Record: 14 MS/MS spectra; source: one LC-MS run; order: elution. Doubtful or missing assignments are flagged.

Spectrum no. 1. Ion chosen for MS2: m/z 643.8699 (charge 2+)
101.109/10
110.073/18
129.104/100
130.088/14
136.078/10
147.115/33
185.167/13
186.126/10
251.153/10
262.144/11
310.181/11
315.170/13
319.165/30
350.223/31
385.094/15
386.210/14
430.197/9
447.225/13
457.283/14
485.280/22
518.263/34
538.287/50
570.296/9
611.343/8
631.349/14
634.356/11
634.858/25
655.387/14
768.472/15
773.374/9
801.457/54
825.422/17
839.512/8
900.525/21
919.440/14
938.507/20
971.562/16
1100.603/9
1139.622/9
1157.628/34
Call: KGEAVGLIAQGDK isolated at M+1
Confidence: 99%
Elemental formula: C55H96N16O19
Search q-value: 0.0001
Neutral mass: 1285.725 Da (M+1 peak)
Fragment assignments:
101.109/10 [a(1)]
110.073/18 [?]
129.104/100 [y(1)-H2O]
130.088/14 [y(1)-NH3]
136.078/10 [?]
147.115/33 [y(1)]
185.167/13 [?]
186.126/10 [b(2)]
251.153/10 [?]
262.144/11 [y(2)]
310.181/11 [?]
315.170/13 [b(3)]
319.165/30 [y(3)]
350.223/31 [?]
385.094/15 [?]
386.210/14 [b(4)]
430.197/9 [y(4)-NH3]
447.225/13 [y(4)]
457.283/14 [a(5)]
485.280/22 [b(5)]
518.263/34 [y(5)]
538.287/50 [?]
570.296/9 [?]
611.343/8 [?]
631.349/14 [y(6)]
634.356/11 [parent-H2O++]
634.858/25 [parent-NH3++]
655.387/14 [b(7)]
768.472/15 [b(8)]
773.374/9 [?]
801.457/54 [y(8)]
825.422/17 [?]
839.512/8 [b(9)]
900.525/21 [y(9)]
919.440/14 [?]
938.507/20 [?]
971.562/16 [y(10)]
1100.603/9 [y(11)]
1139.622/9 [b(12)]
1157.628/34 [y(12)]

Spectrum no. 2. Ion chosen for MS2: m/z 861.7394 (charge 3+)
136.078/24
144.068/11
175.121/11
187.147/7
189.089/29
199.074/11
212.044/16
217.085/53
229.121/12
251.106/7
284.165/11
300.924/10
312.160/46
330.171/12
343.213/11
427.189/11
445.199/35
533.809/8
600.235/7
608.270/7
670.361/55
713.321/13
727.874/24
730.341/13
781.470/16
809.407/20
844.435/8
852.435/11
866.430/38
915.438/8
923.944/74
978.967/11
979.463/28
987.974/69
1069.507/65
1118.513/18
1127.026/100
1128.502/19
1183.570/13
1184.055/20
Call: DTIDYQDNYDGSEREPEVLPAR isolated at M+1
Confidence: 99%
Elemental formula: C109H164N30O43
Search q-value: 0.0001
Neutral mass: 2582.196 Da (M+1 peak)
Fragment assignments:
136.078/24 [immonium Y]
144.068/11 [?]
175.121/11 [y(1)]
187.147/7 [?]
189.089/29 [a(2)]
199.074/11 [b(2)-H2O]
212.044/16 [?]
217.085/53 [b(2)]
229.121/12 [int(ID)]
251.106/7 [?]
284.165/11 [?]
300.924/10 [?]
312.160/46 [b(3)-H2O]
330.171/12 [b(3)]
343.213/11 [y(3)]
427.189/11 [b(4)-H2O]
445.199/35 [b(4)]
533.809/8 [y(9)++]
600.235/7 [?]
608.270/7 [b(5)]
670.361/55 [y(12)++]
713.321/13 [?]
727.874/24 [y(13)++]
730.341/13 [?]
781.470/16 [y(7)]
809.407/20 [y(14)++]
844.435/8 [?]
852.435/11 [?]
866.430/38 [y(15)++]
915.438/8 [y(16)-NH3++]
923.944/74 [y(16)++]
978.967/11 [y(17)-H2O++]
979.463/28 [y(17)-NH3++]
987.974/69 [y(17)++]
1069.507/65 [y(18)++]
1118.513/18 [y(19)-NH3++]
1127.026/100 [y(19)++]
1128.502/19 [?]
1183.570/13 [y(20)++]
1184.055/20 [?]

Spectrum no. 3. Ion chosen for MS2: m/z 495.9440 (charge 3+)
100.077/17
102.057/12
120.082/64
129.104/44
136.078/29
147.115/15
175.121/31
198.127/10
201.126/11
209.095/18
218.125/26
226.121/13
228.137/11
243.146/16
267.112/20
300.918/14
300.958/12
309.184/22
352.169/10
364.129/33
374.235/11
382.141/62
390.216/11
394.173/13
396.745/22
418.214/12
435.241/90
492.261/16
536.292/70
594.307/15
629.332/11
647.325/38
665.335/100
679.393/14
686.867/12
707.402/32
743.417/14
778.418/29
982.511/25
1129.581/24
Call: INKFGFIETPYR isolated at M+1
Confidence: 99%
Elemental formula: C71H105N17O18
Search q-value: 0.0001
Neutral mass: 1484.810 Da (M+1 peak)
Fragment assignments:
100.077/17 [?]
102.057/12 [immonium E]
120.082/64 [immonium F]
129.104/44 [?]
136.078/29 [immonium Y]
147.115/15 [?]
175.121/31 [y(1)]
198.127/10 [?]
201.126/11 [?]
209.095/18 [?]
218.125/26 [y(3)++]
226.121/13 [?]
228.137/11 [b(2)]
243.146/16 [int(NK)]
267.112/20 [?]
300.918/14 [?]
300.958/12 [?]
309.184/22 [?]
352.169/10 [int(FGF)]
364.129/33 [?]
374.235/11 [?]
382.141/62 [?]
390.216/11 [int(NKF)]
394.173/13 [?]
396.745/22 [?]
418.214/12 [y(3)-NH3]
435.241/90 [y(3)]
492.261/16 [?]
536.292/70 [y(4)]
594.307/15 [?]
629.332/11 [?]
647.325/38 [y(5)-H2O]
665.335/100 [y(5)]
679.393/14 [?]
686.867/12 [?]
707.402/32 [b(6)]
743.417/14 [?]
778.418/29 [y(6)]
982.511/25 [y(8)]
1129.581/24 [y(9)]

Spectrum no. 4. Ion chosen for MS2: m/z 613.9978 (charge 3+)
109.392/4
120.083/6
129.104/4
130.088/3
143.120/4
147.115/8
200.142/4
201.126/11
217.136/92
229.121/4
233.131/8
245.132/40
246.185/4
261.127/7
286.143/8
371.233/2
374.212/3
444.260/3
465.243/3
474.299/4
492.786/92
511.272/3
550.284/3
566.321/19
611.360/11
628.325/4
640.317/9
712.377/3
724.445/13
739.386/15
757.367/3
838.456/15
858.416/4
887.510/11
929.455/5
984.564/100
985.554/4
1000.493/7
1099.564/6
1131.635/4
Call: N[+0.9840]LGIQTIVAATESGHTAR
Confidence: 85%
Elemental formula: C77H130N24O28
Error: +12.4 ppm
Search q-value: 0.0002
Neutral mass: 1838.972 Da
Fragment assignments:
109.392/4 [?]
120.083/6 [?]
129.104/4 [?]
130.088/3 [?]
143.120/4 [?]
147.115/8 [?]
200.142/4 [?]
201.126/11 [a(2)]
217.136/92 [?]
229.121/4 [b(2)]
233.131/8 [?]
245.132/40 [?]
246.185/4 [?]
261.127/7 [?]
286.143/8 [b(3)]
371.233/2 [?]
374.212/3 [?]
444.260/3 [?]
465.243/3 [?]
474.299/4 [?]
492.786/92 [?]
511.272/3 [?]
550.284/3 [y(11)++]
566.321/19 [?]
611.360/11 [?]
628.325/4 [y(6)]
640.317/9 [?]
712.377/3 [y(14)-H2O++]
724.445/13 [?]
739.386/15 [?]
757.367/3 [y(7)]
838.456/15 [?]
858.416/4 [y(8)]
887.510/11 [?]
929.455/5 [y(9)]
984.564/100 [?]
985.554/4 [?]
1000.493/7 [y(10)]
1099.564/6 [y(11)]
1131.635/4 [?]

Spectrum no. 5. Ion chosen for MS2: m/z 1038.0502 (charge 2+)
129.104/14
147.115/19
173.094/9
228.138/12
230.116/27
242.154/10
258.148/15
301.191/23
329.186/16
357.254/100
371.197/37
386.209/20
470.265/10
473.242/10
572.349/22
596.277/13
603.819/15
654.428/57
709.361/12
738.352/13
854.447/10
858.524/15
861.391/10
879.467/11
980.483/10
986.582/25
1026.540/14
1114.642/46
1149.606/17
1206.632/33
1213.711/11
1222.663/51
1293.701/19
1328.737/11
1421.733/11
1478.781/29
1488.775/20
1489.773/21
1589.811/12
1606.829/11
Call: TGVQSLC[+57.0215]DVGAGAGFPSIPLK isolated at M+1
Confidence: 99%
Elemental formula: C91H148N24O29S
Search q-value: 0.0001
Neutral mass: 2074.086 Da (M+1 peak)
Fragment assignments:
129.104/14 [y(1)-H2O]
147.115/19 [y(1)]
173.094/9 [?]
228.138/12 [int(VQ)]
230.116/27 [?]
242.154/10 [?]
258.148/15 [b(3)]
301.191/23 [?]
329.186/16 [int(QSL)]
357.254/100 [y(3)]
371.197/37 [?]
386.209/20 [b(4)]
470.265/10 [?]
473.242/10 [b(5)]
572.349/22 [?]
596.277/13 [?]
603.819/15 [?]
654.428/57 [y(6)]
709.361/12 [?]
738.352/13 [?]
854.447/10 [?]
858.524/15 [y(8)]
861.391/10 [b(8)]
879.467/11 [?]
980.483/10 [?]
986.582/25 [y(10)]
1026.540/14 [?]
1114.642/46 [y(12)]
1149.606/17 [?]
1206.632/33 [?]
1213.711/11 [y(13)]
1222.663/51 [?]
1293.701/19 [?]
1328.737/11 [y(14)]
1421.733/11 [?]
1478.781/29 [?]
1488.775/20 [y(15)]
1489.773/21 [y(15) iso1]
1589.811/12 [?]
1606.829/11 [?]

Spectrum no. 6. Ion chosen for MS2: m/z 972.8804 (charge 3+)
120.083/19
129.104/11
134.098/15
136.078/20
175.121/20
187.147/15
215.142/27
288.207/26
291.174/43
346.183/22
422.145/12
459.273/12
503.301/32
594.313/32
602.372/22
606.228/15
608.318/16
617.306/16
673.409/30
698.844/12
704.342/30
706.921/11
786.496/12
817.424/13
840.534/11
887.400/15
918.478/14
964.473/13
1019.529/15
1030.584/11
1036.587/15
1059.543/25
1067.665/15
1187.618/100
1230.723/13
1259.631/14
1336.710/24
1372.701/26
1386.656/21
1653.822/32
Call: KLATIVDVGLGYVTLGQPATTLSGGEAQR isolated at M+1
Confidence: 90%
Elemental formula: C128H215N35O42
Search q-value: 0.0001
Neutral mass: 2915.619 Da (M+1 peak)
Fragment assignments:
120.083/19 [?]
129.104/11 [?]
134.098/15 [?]
136.078/20 [immonium Y]
175.121/20 [y(1)]
187.147/15 [?]
215.142/27 [?]
288.207/26 [?]
291.174/43 [?]
346.183/22 [?]
422.145/12 [?]
459.273/12 [?]
503.301/32 [?]
594.313/32 [y(12)++]
602.372/22 [?]
606.228/15 [?]
608.318/16 [?]
617.306/16 [y(6)]
673.409/30 [?]
698.844/12 [?]
704.342/30 [y(7)]
706.921/11 [b(14)-H2O++]
786.496/12 [?]
817.424/13 [y(8)]
840.534/11 [b(8)]
887.400/15 [?]
918.478/14 [y(9)]
964.473/13 [?]
1019.529/15 [y(10)]
1030.584/11 [?]
1036.587/15 [?]
1059.543/25 [?]
1067.665/15 [b(11)]
1187.618/100 [y(12)]
1230.723/13 [b(12)]
1259.631/14 [?]
1336.710/24 [?]
1372.701/26 [y(14)]
1386.656/21 [?]
1653.822/32 [?]

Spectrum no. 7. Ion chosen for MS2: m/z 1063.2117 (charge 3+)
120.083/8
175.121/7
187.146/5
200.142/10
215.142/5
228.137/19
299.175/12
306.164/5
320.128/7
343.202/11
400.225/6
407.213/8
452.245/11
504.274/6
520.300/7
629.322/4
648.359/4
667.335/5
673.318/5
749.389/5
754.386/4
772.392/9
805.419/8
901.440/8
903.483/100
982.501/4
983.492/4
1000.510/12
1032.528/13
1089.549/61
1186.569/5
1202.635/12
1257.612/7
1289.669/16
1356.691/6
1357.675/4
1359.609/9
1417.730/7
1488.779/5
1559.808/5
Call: NLATGSEVEVGEAVGTIAAQSIGEPGTQLTMR isolated at M+1
Confidence: 99%
Elemental formula: C133H224N38O50S
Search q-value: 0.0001
Neutral mass: 3186.613 Da (M+1 peak)
Fragment assignments:
120.083/8 [?]
175.121/7 [y(1)]
187.146/5 [int(TI-CO)]
200.142/10 [a(2)]
215.142/5 [int(TI)]
228.137/19 [b(2)]
299.175/12 [b(3)]
306.164/5 [y(2)]
320.128/7 [?]
343.202/11 [int(TQL)]
400.225/6 [b(4)]
407.213/8 [y(3)]
452.245/11 [y(8)++]
504.274/6 [?]
520.300/7 [y(4)]
629.322/4 [?]
648.359/4 [y(5)]
667.335/5 [?]
673.318/5 [b(7)]
749.389/5 [?]
754.386/4 [b(8)-H2O]
772.392/9 [b(8)]
805.419/8 [?]
901.440/8 [b(9)]
903.483/100 [y(8)]
982.501/4 [b(10)-H2O]
983.492/4 [?]
1000.510/12 [b(10)]
1032.528/13 [y(9)]
1089.549/61 [y(10)]
1186.569/5 [b(12)]
1202.635/12 [y(11)]
1257.612/7 [b(13)]
1289.669/16 [y(12)]
1356.691/6 [b(14)]
1357.675/4 [?]
1359.609/9 [?]
1417.730/7 [y(13)]
1488.779/5 [y(14)]
1559.808/5 [y(15)]

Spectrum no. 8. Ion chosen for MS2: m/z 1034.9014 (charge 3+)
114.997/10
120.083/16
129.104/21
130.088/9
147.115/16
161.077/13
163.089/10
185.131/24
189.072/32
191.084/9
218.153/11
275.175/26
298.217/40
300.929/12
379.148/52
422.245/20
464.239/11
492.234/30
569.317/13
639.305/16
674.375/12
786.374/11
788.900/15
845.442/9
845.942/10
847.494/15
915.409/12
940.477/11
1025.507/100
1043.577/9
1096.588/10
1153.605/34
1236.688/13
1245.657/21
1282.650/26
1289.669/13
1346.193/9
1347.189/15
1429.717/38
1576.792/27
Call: ALLLNSPSNPTGMIYTKEELAAIGNWAVK isolated at M+1
Confidence: 90%
Elemental formula: C140H225N35O42S
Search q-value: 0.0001
Neutral mass: 3101.682 Da (M+1 peak)
Fragment assignments:
114.997/10 [?]
120.083/16 [?]
129.104/21 [y(1)-H2O]
130.088/9 [y(1)-NH3]
147.115/16 [y(1)]
161.077/13 [?]
163.089/10 [?]
185.131/24 [b(2)]
189.072/32 [?]
191.084/9 [?]
218.153/11 [?]
275.175/26 [?]
298.217/40 [b(3)]
300.929/12 [?]
379.148/52 [?]
422.245/20 [?]
464.239/11 [?]
492.234/30 [?]
569.317/13 [?]
639.305/16 [?]
674.375/12 [y(6)]
786.374/11 [?]
788.900/15 [?]
845.442/9 [?]
845.942/10 [?]
847.494/15 [?]
915.409/12 [?]
940.477/11 [?]
1025.507/100 [?]
1043.577/9 [?]
1096.588/10 [y(20)++]
1153.605/34 [y(21)++]
1236.688/13 [?]
1245.657/21 [y(23)++]
1282.650/26 [?]
1289.669/13 [?]
1346.193/9 [y(25)++]
1347.189/15 [?]
1429.717/38 [?]
1576.792/27 [?]

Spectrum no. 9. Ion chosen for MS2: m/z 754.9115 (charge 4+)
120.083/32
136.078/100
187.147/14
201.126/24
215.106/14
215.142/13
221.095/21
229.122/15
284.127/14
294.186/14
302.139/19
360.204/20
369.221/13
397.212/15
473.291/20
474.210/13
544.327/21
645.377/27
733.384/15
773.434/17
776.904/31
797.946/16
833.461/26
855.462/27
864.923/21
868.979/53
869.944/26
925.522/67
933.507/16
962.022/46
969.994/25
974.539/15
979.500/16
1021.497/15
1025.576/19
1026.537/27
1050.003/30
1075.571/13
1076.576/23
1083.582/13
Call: LTNFGAFIDLGGVDGLVHISQISYNHVK isolated at M+2
Confidence: 90%
Elemental formula: C138H212N36O40
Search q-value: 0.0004
Neutral mass: 3015.617 Da (M+2 peak)
Fragment assignments:
120.083/32 [immonium F]
136.078/100 [immonium Y]
187.147/14 [a(2)]
201.126/24 [?]
215.106/14 [?]
215.142/13 [b(2)]
221.095/21 [?]
229.122/15 [?]
284.127/14 [?]
294.186/14 [?]
302.139/19 [?]
360.204/20 [?]
369.221/13 [?]
397.212/15 [?]
473.291/20 [?]
474.210/13 [?]
544.327/21 [?]
645.377/27 [?]
733.384/15 [?]
773.434/17 [?]
776.904/31 [?]
797.946/16 [y(14)++]
833.461/26 [?]
855.462/27 [y(15)++]
864.923/21 [?]
868.979/53 [?]
869.944/26 [?]
925.522/67 [?]
933.507/16 [y(17)++]
962.022/46 [y(18)++]
969.994/25 [?]
974.539/15 [?]
979.500/16 [b(9)]
1021.497/15 [?]
1025.576/19 [?]
1026.537/27 [?]
1050.003/30 [?]
1075.571/13 [y(9)]
1076.576/23 [y(9) iso1]
1083.582/13 [?]

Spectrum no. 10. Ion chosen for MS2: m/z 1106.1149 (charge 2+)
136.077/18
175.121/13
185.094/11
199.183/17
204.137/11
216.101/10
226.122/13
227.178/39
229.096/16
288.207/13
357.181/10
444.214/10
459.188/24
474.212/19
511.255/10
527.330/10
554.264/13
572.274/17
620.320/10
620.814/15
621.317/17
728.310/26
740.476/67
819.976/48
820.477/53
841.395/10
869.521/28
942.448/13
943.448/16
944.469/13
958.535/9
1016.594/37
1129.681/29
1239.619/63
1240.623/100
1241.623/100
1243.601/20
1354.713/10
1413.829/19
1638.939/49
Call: IDQSGAPQGNLLFEPELIIR isolated at M+1
Confidence: 99%
Elemental formula: C99H160N26O31
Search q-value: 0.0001
Neutral mass: 2210.215 Da (M+1 peak)
Fragment assignments:
136.077/18 [?]
175.121/13 [y(1)]
185.094/11 [?]
199.183/17 [?]
204.137/11 [?]
216.101/10 [int(SGA)]
226.122/13 [int(GAP)]
227.178/39 [?]
229.096/16 [?]
288.207/13 [y(2)]
357.181/10 [b(3)]
444.214/10 [b(4)]
459.188/24 [?]
474.212/19 [?]
511.255/10 [?]
527.330/10 [?]
554.264/13 [b(6)-H2O]
572.274/17 [b(6)]
620.320/10 [?]
620.814/15 [?]
621.317/17 [?]
728.310/26 [?]
740.476/67 [y(6)]
819.976/48 [y(14)++]
820.477/53 [y(14)++ iso1]
841.395/10 [?]
869.521/28 [y(7)]
942.448/13 [?]
943.448/16 [?]
944.469/13 [?]
958.535/9 [?]
1016.594/37 [y(8)]
1129.681/29 [y(9)]
1239.619/63 [?]
1240.623/100 [?]
1241.623/100 [?]
1243.601/20 [?]
1354.713/10 [?]
1413.829/19 [y(12)]
1638.939/49 [y(14)]

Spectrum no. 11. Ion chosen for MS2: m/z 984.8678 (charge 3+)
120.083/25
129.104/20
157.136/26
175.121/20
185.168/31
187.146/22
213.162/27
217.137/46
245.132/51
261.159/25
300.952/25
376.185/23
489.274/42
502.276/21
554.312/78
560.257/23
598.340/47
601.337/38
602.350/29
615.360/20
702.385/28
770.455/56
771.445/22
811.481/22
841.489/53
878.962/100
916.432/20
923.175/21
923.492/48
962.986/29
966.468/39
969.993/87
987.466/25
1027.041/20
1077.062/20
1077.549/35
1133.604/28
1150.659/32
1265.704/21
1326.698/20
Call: ALPFGSILTLPATGSEMN[+0.9840]SGGVVTFVEKK isolated at M+1
Confidence: 50%
Neutral mass: 2951.582 Da (M+1 peak)
Fragment assignments:
120.083/25 [immonium F]
129.104/20 [?]
157.136/26 [a(2)]
175.121/20 [?]
185.168/31 [?]
187.146/22 [?]
213.162/27 [?]
217.137/46 [?]
245.132/51 [?]
261.159/25 [?]
300.952/25 [?]
376.185/23 [?]
489.274/42 [?]
502.276/21 [?]
554.312/78 [?]
560.257/23 [?]
598.340/47 [?]
601.337/38 [?]
602.350/29 [?]
615.360/20 [?]
702.385/28 [?]
770.455/56 [?]
771.445/22 [?]
811.481/22 [?]
841.489/53 [?]
878.962/100 [?]
916.432/20 [?]
923.175/21 [?]
923.492/48 [?]
962.986/29 [?]
966.468/39 [?]
969.993/87 [y(19)++]
987.466/25 [?]
1027.041/20 [?]
1077.062/20 [y(21)++]
1077.549/35 [?]
1133.604/28 [y(22)++]
1150.659/32 [y(11)]
1265.704/21 [?]
1326.698/20 [y(26)-H2O++]

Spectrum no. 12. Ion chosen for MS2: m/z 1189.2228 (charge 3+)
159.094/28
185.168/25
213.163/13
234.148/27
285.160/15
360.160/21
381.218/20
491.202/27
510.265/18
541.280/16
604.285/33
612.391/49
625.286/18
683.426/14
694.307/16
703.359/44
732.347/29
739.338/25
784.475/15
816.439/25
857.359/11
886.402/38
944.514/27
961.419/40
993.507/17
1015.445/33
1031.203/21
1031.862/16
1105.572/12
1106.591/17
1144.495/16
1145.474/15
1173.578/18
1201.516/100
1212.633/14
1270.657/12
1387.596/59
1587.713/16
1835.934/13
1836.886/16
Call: VIPDFMIQGGDPTGTGM[+15.9949]GGESLWGEEFNDEFSK isolated at M+2
Confidence: 90%
Elemental formula: C156H227N37O55S2
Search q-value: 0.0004
Neutral mass: 3564.647 Da (M+2 peak)
Fragment assignments:
159.094/28 [immonium W]
185.168/25 [a(2)]
213.163/13 [b(2)]
234.148/27 [y(2)]
285.160/15 [?]
360.160/21 [int(PDF)]
381.218/20 [y(3)]
491.202/27 [int(PDFM)]
510.265/18 [y(4)]
541.280/16 [?]
604.285/33 [int(PDFMI)]
612.391/49 [?]
625.286/18 [y(5)]
683.426/14 [?]
694.307/16 [y(11)++]
703.359/44 [b(6)]
732.347/29 [int(PDFMIQ)]
739.338/25 [y(6)]
784.475/15 [?]
816.439/25 [b(7)]
857.359/11 [?]
886.402/38 [y(7)]
944.514/27 [b(8)]
961.419/40 [?]
993.507/17 [?]
1015.445/33 [y(8)]
1031.203/21 [?]
1031.862/16 [?]
1105.572/12 [?]
1106.591/17 [?]
1144.495/16 [y(9)]
1145.474/15 [?]
1173.578/18 [b(11)]
1201.516/100 [y(10)]
1212.633/14 [?]
1270.657/12 [?]
1387.596/59 [y(11)]
1587.713/16 [y(13)]
1835.934/13 [?]
1836.886/16 [?]

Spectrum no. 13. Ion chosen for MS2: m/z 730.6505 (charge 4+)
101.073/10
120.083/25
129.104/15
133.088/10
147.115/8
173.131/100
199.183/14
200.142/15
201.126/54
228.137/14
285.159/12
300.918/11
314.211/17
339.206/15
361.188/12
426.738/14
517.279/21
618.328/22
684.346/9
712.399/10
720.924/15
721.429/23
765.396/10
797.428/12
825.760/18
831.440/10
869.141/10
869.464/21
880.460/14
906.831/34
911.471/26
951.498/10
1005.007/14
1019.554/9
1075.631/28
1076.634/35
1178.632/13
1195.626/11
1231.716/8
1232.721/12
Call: TVLIQELIHNIAEEHGGISVFTGVGER isolated at M+1
Confidence: 90%
Elemental formula: C129H208N36O41
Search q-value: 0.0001
Neutral mass: 2918.573 Da (M+1 peak)
Fragment assignments:
101.073/10 [immonium Q]
120.083/25 [immonium F]
129.104/15 [?]
133.088/10 [?]
147.115/8 [?]
173.131/100 [a(2)]
199.183/14 [?]
200.142/15 [int(NI-CO)]
201.126/54 [b(2)]
228.137/14 [int(NI)]
285.159/12 [?]
300.918/11 [?]
314.211/17 [b(3)]
339.206/15 [?]
361.188/12 [y(3)]
426.738/14 [?]
517.279/21 [y(5)]
618.328/22 [y(6)]
684.346/9 [?]
712.399/10 [?]
720.924/15 [?]
721.429/23 [?]
765.396/10 [y(7)]
797.428/12 [?]
825.760/18 [?]
831.440/10 [y(23)+++]
869.141/10 [?]
869.464/21 [?]
880.460/14 [?]
906.831/34 [y(25)+++]
911.471/26 [?]
951.498/10 [y(9)]
1005.007/14 [y(19)++]
1019.554/9 [b(19)-NH3++]
1075.631/28 [?]
1076.634/35 [?]
1178.632/13 [y(12)]
1195.626/11 [?]
1231.716/8 [?]
1232.721/12 [?]

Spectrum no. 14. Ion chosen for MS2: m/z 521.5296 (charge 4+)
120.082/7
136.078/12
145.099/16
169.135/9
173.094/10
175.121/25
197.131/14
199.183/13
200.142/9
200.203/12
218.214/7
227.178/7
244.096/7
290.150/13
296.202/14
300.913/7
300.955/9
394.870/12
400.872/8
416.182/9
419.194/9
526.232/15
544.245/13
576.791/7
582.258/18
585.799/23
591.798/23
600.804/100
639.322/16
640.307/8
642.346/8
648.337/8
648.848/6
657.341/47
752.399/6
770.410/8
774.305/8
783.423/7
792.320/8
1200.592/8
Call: none found
Neutral mass: 2082.089 Da

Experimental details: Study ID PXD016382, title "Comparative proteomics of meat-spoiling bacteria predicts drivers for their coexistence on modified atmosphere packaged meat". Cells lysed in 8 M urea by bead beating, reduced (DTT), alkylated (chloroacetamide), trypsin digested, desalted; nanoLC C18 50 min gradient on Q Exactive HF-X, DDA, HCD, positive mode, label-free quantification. Conditions of this sample: material: bacterial cells; medium: meat simulation medium; time: exponential growth phase. Cleavage enzyme: trypsin. Spectra were recorded on Q Exactive HF-X using HCD fragmentation.